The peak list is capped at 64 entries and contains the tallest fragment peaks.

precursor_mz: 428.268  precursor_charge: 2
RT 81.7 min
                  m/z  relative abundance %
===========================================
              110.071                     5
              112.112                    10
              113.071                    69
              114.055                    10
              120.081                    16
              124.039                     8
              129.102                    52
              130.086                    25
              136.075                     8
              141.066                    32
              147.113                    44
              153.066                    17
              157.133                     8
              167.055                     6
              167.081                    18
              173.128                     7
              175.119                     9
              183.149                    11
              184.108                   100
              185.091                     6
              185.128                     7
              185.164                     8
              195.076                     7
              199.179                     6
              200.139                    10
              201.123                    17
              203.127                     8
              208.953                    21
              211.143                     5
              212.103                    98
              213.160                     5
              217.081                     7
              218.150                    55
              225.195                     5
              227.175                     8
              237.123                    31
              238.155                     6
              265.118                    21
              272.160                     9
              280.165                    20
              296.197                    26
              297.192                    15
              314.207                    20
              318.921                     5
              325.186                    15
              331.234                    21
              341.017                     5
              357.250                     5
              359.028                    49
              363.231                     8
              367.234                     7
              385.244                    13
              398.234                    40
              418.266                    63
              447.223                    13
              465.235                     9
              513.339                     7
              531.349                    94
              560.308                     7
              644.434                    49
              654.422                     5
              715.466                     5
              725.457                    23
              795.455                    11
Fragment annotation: 184.108 -> a2+, 212.103 -> b2+, 531.349 -> y5+, 113.071 -> a1+, 418.266 -> y4+, 218.150 -> y2+, 129.102 -> y1-H2O+, 644.434 -> y6+, 147.113 -> y1+, 141.066 -> b1+, 130.086 -> y1-NH3+, 331.234 -> y3+, 314.207 -> y3-NH3+, 201.123 -> y2-NH3+, 325.186 -> b3+, 297.192 -> a3+, 385.244 -> internal ALLS, 200.139 -> y2-H2O+, 272.160 -> internal SLA, 227.175 -> internal LL, 157.133 -> internal AL-CO, 185.128 -> internal AL, 195.076 -> b2-NH3+, 513.339 -> y5-H2O+, 199.179 -> internal LL-CO, 715.466 -> y7+
Peptide: [Delta:H(2)C(2)]-NALLSLAK (0.90)
Mods: an acetaldehyde adduct on the N-terminus
Calculated mass: 854.5226 Da
Intensity explained: 64%
Cleavages seen: 7 of 7
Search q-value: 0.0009
Protein match: Annexin A1 (ANXA1, P04083)
Observed mass: 854.521 Da

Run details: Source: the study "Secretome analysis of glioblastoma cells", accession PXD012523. Taxonomy: Homo sapiens. Recorded for this sample: strain: LN308 glioblastoma cell line; material: conditioned medium (secretome); medium: serum-free DMEM; extract: ethanol-precipitated proteins, tryptic digest. Digested with trypsin. The measurements used Q Exactive as the mass spectrometer and HCD for fragmentation.